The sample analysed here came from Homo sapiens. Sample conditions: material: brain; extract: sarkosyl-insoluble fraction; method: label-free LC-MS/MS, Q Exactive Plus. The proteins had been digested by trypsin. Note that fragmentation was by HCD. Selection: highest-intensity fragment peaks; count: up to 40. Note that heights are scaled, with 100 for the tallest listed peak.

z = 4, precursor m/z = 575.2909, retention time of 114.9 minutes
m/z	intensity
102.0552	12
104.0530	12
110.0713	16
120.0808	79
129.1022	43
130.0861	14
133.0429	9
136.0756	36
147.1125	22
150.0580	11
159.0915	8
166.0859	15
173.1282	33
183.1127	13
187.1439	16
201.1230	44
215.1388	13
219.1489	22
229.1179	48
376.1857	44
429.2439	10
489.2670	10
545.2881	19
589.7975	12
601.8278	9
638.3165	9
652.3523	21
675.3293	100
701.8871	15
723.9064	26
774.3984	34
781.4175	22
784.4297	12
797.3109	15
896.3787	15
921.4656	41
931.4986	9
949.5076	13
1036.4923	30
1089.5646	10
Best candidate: KEYTDC(cam)VVTLSAFATEAHKK (confidence 90%)
Modified residues: carbamidomethylation on C6
Elemental formula: C101H160N26O33S
Theoretical neutral mass: 2297.1362 Da
Precursor mass error: -0.7 ppm
Bond coverage: 8 of 19
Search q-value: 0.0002
Measured neutral mass: 2297.134 Da
Peaks accounted for:
102.0552	12	imm. E
104.0530	12	none
110.0713	16	imm. H
120.0808	79	imm. F
129.1022	43	y1-H2O
130.0861	14	y1-NH3
133.0429	9	imm. C(cam)
136.0756	36	imm. Y
147.1125	22	y1
150.0580	11	none
159.0915	8	none
166.0859	15	none
173.1282	33	int(VT-CO)
183.1127	13	int(VT-H2O)
187.1439	16	int(TL-CO)
201.1230	44	int(VT)
215.1388	13	int(TL)
219.1489	22	none
229.1179	48	none
376.1857	44	none
429.2439	10	none
489.2670	10	none
545.2881	19	y10(2+)
589.7975	12	none
601.8278	9	y11(2+)
638.3165	9	none
652.3523	21	y12(2+)
675.3293	100	none
701.8871	15	y13(2+)
723.9064	26	none
774.3984	34	none
781.4175	22	none
784.4297	12	y7
797.3109	15	b6
896.3787	15	b7
921.4656	41	none
931.4986	9	y8
949.5076	13	none
1036.4923	30	none
1089.5646	10	y10
Probable second peptide in the scan: IDFVGELNDK/2 at m/z 575.29, with b2 229.1179; b3 376.1857; y4 489.2670; y6 675.3293; b7 774.3984; y8 921.4656; y9 1036.4923